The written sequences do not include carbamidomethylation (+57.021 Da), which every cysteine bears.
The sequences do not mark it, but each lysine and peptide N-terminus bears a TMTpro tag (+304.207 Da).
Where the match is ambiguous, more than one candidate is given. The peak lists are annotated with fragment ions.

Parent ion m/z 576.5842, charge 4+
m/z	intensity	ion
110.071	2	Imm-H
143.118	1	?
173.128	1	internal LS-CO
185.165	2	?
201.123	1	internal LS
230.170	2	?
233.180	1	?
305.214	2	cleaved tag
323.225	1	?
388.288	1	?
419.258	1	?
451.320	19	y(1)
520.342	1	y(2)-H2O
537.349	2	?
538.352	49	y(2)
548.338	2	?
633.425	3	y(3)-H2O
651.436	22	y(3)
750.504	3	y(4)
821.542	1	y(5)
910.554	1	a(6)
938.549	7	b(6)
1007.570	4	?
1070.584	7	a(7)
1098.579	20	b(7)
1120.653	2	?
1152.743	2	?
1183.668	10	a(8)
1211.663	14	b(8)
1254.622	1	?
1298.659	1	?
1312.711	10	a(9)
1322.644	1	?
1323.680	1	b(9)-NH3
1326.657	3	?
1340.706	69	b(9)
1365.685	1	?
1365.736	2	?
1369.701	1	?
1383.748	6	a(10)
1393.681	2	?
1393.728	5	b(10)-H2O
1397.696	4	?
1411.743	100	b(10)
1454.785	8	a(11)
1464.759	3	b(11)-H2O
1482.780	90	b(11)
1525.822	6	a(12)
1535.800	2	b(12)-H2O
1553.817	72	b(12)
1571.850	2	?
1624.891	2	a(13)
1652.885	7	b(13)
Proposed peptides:
1. SRPVGHCLEAAAVLSK: 99%
PTMs: only the fixed ones; Molecular formula: C88[13C]14H173N25[15N]4O28S; Calculated monoisotopic mass: 2302.3077 Da; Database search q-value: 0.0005; Protein: Pyruvate dehydrogenase E1 component subunit beta, mitochondrial (Pdhb, P49432); Location: 243-258; Specificity: one end was not made by the enzyme

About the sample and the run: Species sampled: Rattus norvegicus. Sample details: material: hippocampus; time: young adult (8 weeks old at start); tmt mix: ethanol gavage and water gavage rats; fraction: 9. Digestion enzyme: trypsin. Recorded on Q Exactive HF.